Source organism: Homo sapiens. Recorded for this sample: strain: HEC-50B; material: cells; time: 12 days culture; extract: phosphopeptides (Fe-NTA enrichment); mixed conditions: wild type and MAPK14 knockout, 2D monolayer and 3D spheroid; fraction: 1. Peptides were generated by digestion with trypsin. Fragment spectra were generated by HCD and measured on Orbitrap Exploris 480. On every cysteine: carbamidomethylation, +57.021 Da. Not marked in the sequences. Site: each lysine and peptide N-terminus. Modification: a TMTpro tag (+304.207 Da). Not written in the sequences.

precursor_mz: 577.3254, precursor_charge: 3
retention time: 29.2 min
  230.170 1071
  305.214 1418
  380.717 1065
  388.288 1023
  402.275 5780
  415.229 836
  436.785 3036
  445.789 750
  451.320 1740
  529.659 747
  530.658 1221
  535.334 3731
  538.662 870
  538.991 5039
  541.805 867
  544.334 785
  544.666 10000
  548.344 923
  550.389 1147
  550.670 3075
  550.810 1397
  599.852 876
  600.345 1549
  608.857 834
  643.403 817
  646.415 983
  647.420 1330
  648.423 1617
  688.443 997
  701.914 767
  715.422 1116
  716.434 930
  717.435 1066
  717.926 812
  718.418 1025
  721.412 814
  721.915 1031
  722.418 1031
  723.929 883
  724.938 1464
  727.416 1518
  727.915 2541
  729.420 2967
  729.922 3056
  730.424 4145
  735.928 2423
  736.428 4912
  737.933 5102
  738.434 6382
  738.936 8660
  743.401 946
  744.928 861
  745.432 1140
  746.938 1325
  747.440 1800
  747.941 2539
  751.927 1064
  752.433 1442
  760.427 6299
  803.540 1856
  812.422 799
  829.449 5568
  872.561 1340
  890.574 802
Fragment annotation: y1 +K = 451.320 | y2 +V = 550.389 | y4 +PR = 803.540 | y4(2+) = 402.275 | b2 +SR = 548.344 | b4 +PD = 760.427 | b4(2+) = 380.717 | y5-H3PO4 = 872.561 | y5-H3PO4(2+) = 436.785 | b4-NH3 = 743.401 | b5-H3PO4 = 829.449 | b5-H3PO4(2+) = 415.229 | b7-H3PO4(2+) = 541.805 | precursor-H3PO4(3+) = 544.666 | cleaved tag = 305.214
ID: SRPDS[+79.9663]PRVK (firm, 99%)
Calculated mass: 1728.9533 Da
Mass error: +0.6 ppm
Intensity explained: 31%
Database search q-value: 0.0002
Source protein: Nipped-B-like protein (NIPBL, Q6KC79)
Organism: Homo sapiens
Order not fixed by the main ion series: S1-R2, P3-D4, P6-R7